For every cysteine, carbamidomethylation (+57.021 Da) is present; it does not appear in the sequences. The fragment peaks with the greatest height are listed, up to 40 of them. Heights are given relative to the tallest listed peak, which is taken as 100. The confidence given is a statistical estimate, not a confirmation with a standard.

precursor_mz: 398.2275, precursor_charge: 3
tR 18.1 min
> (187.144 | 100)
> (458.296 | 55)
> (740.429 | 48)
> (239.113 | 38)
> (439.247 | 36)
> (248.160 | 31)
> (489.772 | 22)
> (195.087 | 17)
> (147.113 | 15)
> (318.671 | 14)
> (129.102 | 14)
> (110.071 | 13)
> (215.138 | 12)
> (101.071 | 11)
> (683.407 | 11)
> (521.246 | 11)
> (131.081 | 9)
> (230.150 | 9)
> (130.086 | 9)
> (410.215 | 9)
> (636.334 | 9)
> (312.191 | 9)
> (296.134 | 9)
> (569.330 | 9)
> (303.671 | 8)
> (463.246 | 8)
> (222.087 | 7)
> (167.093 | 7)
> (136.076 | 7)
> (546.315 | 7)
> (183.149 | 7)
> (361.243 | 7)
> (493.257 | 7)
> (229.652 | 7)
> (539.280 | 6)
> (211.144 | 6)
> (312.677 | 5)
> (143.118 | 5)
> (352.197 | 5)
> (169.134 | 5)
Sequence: TLTHGPQPLTK
Reliability: 99%
Competing matches: -
Mods: none
Elemental formula: C53H89N15O16
Precursor error: -0.4 ppm
Matched intensity: 82%
Bond coverage: 9 of 10
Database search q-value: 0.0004
Neutral mass: 1191.661 Da
Fragment assignments:
> (187.144 | 100) = a2
> (458.296 | 55) = y4
> (740.429 | 48) = y7
> (239.113 | 38) = int(TH)
> (439.247 | 36) = y8 2+
> (248.160 | 31) = y2
> (489.772 | 22) = y9 2+
> (195.087 | 17) = int(HG)
> (147.113 | 15) = y1
> (318.671 | 14) = none
> (129.102 | 14) = y1-H2O
> (110.071 | 13) = imm H
> (215.138 | 12) = b2
> (101.071 | 11) = imm Q
> (683.407 | 11) = y6
> (521.246 | 11) = none
> (131.081 | 9) = none
> (230.150 | 9) = y2-H2O
> (130.086 | 9) = y1-NH3
> (410.215 | 9) = none
> (636.334 | 9) = none
> (312.191 | 9) = int(PLT)
> (296.134 | 9) = int(THG)
> (569.330 | 9) = y5-NH3
> (303.671 | 8) = none
> (463.246 | 8) = none
> (222.087 | 7) = none
> (167.093 | 7) = int(HG-CO)
> (136.076 | 7) = none
> (546.315 | 7) = y10 2+
> (183.149 | 7) = int(PL-CO)
> (361.243 | 7) = y3
> (493.257 | 7) = none
> (229.652 | 7) = y4 2+
> (539.280 | 6) = none
> (211.144 | 6) = int(PL)
> (312.677 | 5) = none
> (143.118 | 5) = none
> (352.197 | 5) = int(LTH)
> (169.134 | 5) = none

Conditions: Conditions of this sample: run type: standard; material: synthetic tryptic peptide pool. The mass spectrometer used was Orbitrap Fusion ETD, with HCD as the fragmentation method. Source: synthetic peptides.